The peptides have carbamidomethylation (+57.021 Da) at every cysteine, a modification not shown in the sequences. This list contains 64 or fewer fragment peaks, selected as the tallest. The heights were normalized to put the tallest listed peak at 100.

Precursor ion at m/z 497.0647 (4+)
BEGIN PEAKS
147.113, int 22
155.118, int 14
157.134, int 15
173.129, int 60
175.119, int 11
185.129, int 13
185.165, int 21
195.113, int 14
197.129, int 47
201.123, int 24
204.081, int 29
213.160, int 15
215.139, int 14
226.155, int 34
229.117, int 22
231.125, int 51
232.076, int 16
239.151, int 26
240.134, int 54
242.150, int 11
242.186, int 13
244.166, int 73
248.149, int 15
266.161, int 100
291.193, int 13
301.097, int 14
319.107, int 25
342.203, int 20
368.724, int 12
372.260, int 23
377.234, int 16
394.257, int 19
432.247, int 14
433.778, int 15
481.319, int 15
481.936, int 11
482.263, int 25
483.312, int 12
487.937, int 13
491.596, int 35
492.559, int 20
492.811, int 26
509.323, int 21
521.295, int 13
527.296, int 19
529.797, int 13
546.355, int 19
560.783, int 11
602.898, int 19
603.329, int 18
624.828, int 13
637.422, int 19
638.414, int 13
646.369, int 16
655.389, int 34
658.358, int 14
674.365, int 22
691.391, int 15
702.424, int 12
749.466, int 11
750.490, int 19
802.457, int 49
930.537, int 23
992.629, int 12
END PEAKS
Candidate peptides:
- (pyro)-QIKKQTALVELLKHKPK - 0.99
Calculated mass: 1984.2197 Da; Explained intensity: 29%; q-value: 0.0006; From protein: Albumin (ALB, P02769); Location: 545-561; Neutral mass: 1984.230 Da; Residues the ladder does not order: Q1-K4, Q5-T6, E10-L11
Fragment matches: y2 244.166 | a2 197.129 | y2-H2O 226.155 | precursor-NH3^4 492.811 | y3 372.260 | y1 147.113 | y4 509.323 | internal LVE 342.203 | precursor-H2O^4 492.559 | y6 750.490 | y5 637.422 | internal KHK 394.257 | y10^2 602.898 | y9^2 546.355 | b4 481.319 | y11^2 638.414 | y8 992.629

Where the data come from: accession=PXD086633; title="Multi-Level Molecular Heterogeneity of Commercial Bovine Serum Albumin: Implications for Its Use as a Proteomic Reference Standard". Sample species: Bos taurus. Digestion was done with trypsin. Mass spectrometer Q Exactive, fragmentation HCD.